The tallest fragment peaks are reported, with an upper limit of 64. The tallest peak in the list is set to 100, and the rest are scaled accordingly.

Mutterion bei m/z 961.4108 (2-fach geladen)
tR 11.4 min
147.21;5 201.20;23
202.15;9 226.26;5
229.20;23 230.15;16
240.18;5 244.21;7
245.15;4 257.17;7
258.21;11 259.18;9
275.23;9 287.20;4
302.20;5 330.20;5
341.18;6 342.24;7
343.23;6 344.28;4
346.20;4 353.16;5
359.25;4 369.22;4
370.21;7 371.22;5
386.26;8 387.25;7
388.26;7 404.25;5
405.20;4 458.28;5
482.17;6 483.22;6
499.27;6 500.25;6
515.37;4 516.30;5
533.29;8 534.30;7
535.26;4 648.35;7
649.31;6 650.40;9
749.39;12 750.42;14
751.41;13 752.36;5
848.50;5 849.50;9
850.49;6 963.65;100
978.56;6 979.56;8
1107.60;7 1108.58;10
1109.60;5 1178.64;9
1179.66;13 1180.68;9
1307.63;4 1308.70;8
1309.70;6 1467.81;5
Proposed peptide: VENDGTEAEEVTDEEQK (firm)
Mass error: -0.1 ppm
Explained intensity: 25%
Backbone bonds with an ion: 10 of 16
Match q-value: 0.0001
Source protein: Glucosidase 2 subunit beta (552747, A0A7M7TFY7)
Species: Apis mellifera
Precursor neutral mass: 1920.807 Da
Stretches of unproven order: V1-E2, G5-E10
Fragment annotation: 147.21 -> y1 +K | 275.23 -> y2 +Q | 404.25 -> y3 +E | 533.29 -> y4 +E | 648.35 -> y5 +D | 749.39 -> y6 +T | 848.50 -> y7 +V | 229.20 -> b2 +VE | 343.23 -> b3 +N | 458.28 -> b4 +D | 257.17 -> y2-H2O | 258.21 -> y2-NH3 | 386.26 -> y3-H2O | 516.30 -> y4-NH3 | 201.20 -> a2

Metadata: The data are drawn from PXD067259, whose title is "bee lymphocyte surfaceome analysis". This sample is of Apis mellifera origin. Sample conditions: material: hemocytes; extract: cell-surface tryptic shaving peptides. Proteolytic enzyme: trypsin. Acquisition: HCD on Orbitrap Exploris 240. Low-resolution MS/MS; allow 0.5 m/z on fragment masses.